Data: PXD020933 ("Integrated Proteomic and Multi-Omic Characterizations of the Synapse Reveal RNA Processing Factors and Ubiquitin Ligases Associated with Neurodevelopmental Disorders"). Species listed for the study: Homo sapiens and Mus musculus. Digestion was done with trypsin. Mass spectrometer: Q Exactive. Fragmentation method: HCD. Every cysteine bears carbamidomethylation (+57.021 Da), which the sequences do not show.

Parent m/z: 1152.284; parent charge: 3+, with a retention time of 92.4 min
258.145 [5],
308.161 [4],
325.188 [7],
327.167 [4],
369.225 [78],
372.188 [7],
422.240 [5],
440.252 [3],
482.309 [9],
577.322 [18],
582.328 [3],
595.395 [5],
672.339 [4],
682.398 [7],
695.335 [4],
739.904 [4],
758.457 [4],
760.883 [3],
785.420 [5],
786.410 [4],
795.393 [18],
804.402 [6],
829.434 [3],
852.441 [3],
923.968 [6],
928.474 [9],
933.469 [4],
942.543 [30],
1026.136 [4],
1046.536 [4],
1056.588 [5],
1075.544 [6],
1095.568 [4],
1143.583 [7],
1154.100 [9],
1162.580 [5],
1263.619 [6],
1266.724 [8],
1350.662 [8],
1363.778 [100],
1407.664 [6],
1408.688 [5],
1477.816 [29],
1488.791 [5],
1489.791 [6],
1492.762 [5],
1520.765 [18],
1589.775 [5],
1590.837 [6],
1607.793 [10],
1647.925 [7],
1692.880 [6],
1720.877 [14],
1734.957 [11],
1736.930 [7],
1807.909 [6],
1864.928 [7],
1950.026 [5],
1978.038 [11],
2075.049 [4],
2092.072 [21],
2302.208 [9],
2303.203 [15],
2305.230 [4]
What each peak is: 369.225 (y3), 482.309 (y4), 595.395 (y5), 758.457 (y6), 942.543 (y8), 1056.588 (y9), 577.322 (y10(2+)), 1266.724 (y11), 1363.778 (y12), 682.398 (y12(2+)), 1477.816 (y13), 1647.925 (y15), 1734.957 (y16), 928.474 (b8), 1075.544 (b9), 1162.580 (b10), 1263.619 (b11), 1350.662 (b12), 1407.664 (b13), 1520.765 (b14), 760.883 (b14(2+)), 1607.793 (b15), 804.402 (b15(2+)), 1720.877 (b16), 1807.909 (b17), 1864.928 (b18), 1978.038 (b19), 2092.072 (b20), 1046.536 (b20(2+)), 2302.208 (b22), 695.335 (b13-18(2+)), 1589.775 (b15-18), 795.393 (b15-18(2+)), 923.968 (b18-18(2+)), 2075.049 (b20-17), 1492.762 (a14), 1692.880 (a16), 1950.026 (a19), 258.145 (internal SGL), 325.188 (internal LNP), 372.188 (internal SGLN), 422.240 (internal NPLP), 672.339 (internal PNPSYL), 2303.203 (b22+i)
Top hit: LLEGEETRFSTSGLSISGLNPLPNPSYLLPPR
Confidence: almost certain
Mods: none
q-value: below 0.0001
Source protein: Alpha-internexin (INA, Q16352)
Order not shown by the fragments: L1-R8, P25-S26, P30-R32